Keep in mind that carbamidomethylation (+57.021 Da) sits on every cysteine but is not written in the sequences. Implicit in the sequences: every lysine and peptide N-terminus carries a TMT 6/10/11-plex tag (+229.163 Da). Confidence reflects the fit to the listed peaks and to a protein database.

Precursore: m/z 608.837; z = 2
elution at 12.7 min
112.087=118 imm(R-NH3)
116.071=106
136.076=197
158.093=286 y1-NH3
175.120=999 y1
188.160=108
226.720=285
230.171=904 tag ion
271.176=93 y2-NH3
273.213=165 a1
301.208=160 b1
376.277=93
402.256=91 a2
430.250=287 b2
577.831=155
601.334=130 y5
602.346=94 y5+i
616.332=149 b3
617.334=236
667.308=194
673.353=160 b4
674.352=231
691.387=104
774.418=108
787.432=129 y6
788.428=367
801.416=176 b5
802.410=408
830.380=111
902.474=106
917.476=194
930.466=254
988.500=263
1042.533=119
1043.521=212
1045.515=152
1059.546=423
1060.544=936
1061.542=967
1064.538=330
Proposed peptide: AEWGQQIR (0.90)
Share of listed intensity explained: 37%

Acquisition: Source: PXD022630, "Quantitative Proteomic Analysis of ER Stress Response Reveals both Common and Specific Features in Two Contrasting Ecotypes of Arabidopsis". The sample analysed here came from Arabidopsis thaliana. The proteins had been digested by trypsin. Instrument: Q Exactive; fragmentation: HCD.